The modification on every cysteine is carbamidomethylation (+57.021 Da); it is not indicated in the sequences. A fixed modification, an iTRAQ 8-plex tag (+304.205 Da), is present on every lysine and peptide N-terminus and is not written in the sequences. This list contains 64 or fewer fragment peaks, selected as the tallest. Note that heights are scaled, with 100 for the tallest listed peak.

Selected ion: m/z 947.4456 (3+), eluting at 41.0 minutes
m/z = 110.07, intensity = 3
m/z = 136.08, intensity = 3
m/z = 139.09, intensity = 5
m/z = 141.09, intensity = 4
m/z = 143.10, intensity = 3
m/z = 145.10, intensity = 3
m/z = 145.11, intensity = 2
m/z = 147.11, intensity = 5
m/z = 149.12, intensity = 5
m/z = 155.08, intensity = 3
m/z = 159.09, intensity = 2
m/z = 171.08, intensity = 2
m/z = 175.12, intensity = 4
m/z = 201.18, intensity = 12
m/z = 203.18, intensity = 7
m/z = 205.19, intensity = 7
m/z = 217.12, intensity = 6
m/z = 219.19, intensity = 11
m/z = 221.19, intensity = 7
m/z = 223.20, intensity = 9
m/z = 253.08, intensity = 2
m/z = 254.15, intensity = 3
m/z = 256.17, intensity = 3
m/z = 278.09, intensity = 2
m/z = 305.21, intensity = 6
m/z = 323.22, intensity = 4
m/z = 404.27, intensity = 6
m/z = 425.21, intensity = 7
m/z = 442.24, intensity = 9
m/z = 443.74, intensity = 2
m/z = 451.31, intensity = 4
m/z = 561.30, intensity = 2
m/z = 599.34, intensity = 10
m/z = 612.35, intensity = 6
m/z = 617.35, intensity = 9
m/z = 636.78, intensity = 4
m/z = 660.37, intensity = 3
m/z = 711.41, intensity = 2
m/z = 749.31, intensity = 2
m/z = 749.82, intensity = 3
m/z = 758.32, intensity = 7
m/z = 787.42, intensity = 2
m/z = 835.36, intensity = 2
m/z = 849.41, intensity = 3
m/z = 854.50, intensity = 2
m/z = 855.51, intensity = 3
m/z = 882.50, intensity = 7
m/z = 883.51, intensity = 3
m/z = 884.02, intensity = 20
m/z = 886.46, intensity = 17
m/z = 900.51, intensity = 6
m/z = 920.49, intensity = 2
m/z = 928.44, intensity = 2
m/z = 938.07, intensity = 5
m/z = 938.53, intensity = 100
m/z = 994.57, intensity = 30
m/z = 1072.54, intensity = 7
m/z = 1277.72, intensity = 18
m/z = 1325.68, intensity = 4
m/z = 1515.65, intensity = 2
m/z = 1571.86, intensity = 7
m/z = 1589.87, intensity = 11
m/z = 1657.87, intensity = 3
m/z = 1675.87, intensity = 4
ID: NYNTMGTADQDPGVWPEVGEISR (90%)
PTMs: only the fixed ones
Formula: C115[13C]7H186N33[15N]O42S
Calculated mass: 2839.3390 Da
Precursor mass error: -8.4 ppm
Taxon: Penaeus vannamei
Order not fixed by the main ion series: N1-D11, P12-V14, P16-E17, G19-S22
Ions assigned:
m/z = 110.07, intensity = 3, assignment = ?
m/z = 136.08, intensity = 3, assignment = immonium Y
m/z = 139.09, intensity = 5, assignment = ?
m/z = 141.09, intensity = 4, assignment = ?
m/z = 143.10, intensity = 3, assignment = ?
m/z = 145.10, intensity = 3, assignment = ?
m/z = 145.11, intensity = 2, assignment = ?
m/z = 147.11, intensity = 5, assignment = ?
m/z = 149.12, intensity = 5, assignment = ?
m/z = 155.08, intensity = 3, assignment = ?
m/z = 159.09, intensity = 2, assignment = immonium W
m/z = 171.08, intensity = 2, assignment = ?
m/z = 175.12, intensity = 4, assignment = y1
m/z = 201.18, intensity = 12, assignment = ?
m/z = 203.18, intensity = 7, assignment = ?
m/z = 205.19, intensity = 7, assignment = ?
m/z = 217.12, intensity = 6, assignment = ?
m/z = 219.19, intensity = 11, assignment = ?
m/z = 221.19, intensity = 7, assignment = ?
m/z = 223.20, intensity = 9, assignment = ?
m/z = 253.08, intensity = 2, assignment = ?
m/z = 254.15, intensity = 3, assignment = ?
m/z = 256.17, intensity = 3, assignment = ?
m/z = 278.09, intensity = 2, assignment = ?
m/z = 305.21, intensity = 6, assignment = ?
m/z = 323.22, intensity = 4, assignment = ?
m/z = 404.27, intensity = 6, assignment = ?
m/z = 425.21, intensity = 7, assignment = ?
m/z = 442.24, intensity = 9, assignment = ?
m/z = 443.74, intensity = 2, assignment = y8++
m/z = 451.31, intensity = 4, assignment = ?
m/z = 561.30, intensity = 2, assignment = y5
m/z = 599.34, intensity = 10, assignment = ?
m/z = 612.35, intensity = 6, assignment = ?
m/z = 617.35, intensity = 9, assignment = ?
m/z = 636.78, intensity = 4, assignment = ?
m/z = 660.37, intensity = 3, assignment = y6
m/z = 711.41, intensity = 2, assignment = ?
m/z = 749.31, intensity = 2, assignment = ?
m/z = 749.82, intensity = 3, assignment = ?
m/z = 758.32, intensity = 7, assignment = ?
m/z = 787.42, intensity = 2, assignment = ?
m/z = 835.36, intensity = 2, assignment = ?
m/z = 849.41, intensity = 3, assignment = ?
m/z = 854.50, intensity = 2, assignment = ?
m/z = 855.51, intensity = 3, assignment = ?
m/z = 882.50, intensity = 7, assignment = ?
m/z = 883.51, intensity = 3, assignment = ?
m/z = 884.02, intensity = 20, assignment = ?
m/z = 886.46, intensity = 17, assignment = y8
m/z = 900.51, intensity = 6, assignment = ?
m/z = 920.49, intensity = 2, assignment = ?
m/z = 928.44, intensity = 2, assignment = ?
m/z = 938.07, intensity = 5, assignment = ?
m/z = 938.53, intensity = 100, assignment = ?
m/z = 994.57, intensity = 30, assignment = ?
m/z = 1072.54, intensity = 7, assignment = y9
m/z = 1277.72, intensity = 18, assignment = ?
m/z = 1325.68, intensity = 4, assignment = y12
m/z = 1515.65, intensity = 2, assignment = ?
m/z = 1571.86, intensity = 7, assignment = ?
m/z = 1589.87, intensity = 11, assignment = ?
m/z = 1657.87, intensity = 3, assignment = ?
m/z = 1675.87, intensity = 4, assignment = ?

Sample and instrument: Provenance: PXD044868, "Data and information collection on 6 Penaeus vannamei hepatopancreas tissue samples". Species of origin: Penaeus vannamei. Recorded for this sample: material: hepatopancreas; treatment: white spot syndrome virus infection; time: 12 h post infection. Protease used: trypsin. Recorded on Q Exactive HF.